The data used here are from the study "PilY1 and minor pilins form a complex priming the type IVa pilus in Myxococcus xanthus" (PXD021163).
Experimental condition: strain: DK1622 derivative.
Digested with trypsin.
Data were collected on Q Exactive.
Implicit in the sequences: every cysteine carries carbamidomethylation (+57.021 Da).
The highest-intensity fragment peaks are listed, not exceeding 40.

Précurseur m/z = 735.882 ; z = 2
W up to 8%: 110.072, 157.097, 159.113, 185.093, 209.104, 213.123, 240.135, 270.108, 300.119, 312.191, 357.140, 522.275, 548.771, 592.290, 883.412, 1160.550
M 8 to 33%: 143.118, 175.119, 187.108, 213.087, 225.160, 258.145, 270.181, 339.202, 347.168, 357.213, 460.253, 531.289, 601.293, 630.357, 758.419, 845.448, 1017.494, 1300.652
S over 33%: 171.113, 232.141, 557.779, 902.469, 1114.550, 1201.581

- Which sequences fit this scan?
  1. VAVSPN[+0.9840]GSQVALDGR - 0.99

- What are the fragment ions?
  * 1114.550 = y11
* 171.113 = b2
* 557.779 = y11 2+
* 232.141 = y2
* 1201.581 = y12
* 902.469 = y9
* 531.289 = y5
* 187.108 = int. VS
* 270.181 = b3
* 143.118 = a2
* 601.293 = y12 2+
* 357.213 = b4
* 258.145 = int. AVS
* 1017.494 = y10
* 630.357 = y6
* 175.119 = y1
* 758.419 = y7
* 347.168 = y3
* 845.448 = y8
* 460.253 = y4
* 213.087 = int. PN[+0.9840]
* 1300.652 = y13
* 339.202 = b4-H2O
* 240.135 = int. AVS-H2O
* 185.093 = int. SP
* 159.113 = int. VS-CO
* 592.290 = y12-H2O 2+
* 300.119 = int. SPN[+0.9840]
* 270.108 = int. PN[+0.9840]G
* 357.140 = int. SPN[+0.9840]G
* 157.097 = int. SP-CO
* 548.771 = y11-H2O 2+

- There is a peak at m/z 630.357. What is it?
  m/z 630.357: y6, the last 6 residues (VALDGR), charge 1+.

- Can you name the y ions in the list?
  y1, y2, y3, y4, y5, y6, y7, y8, y9, y10, y11, y12 and y13.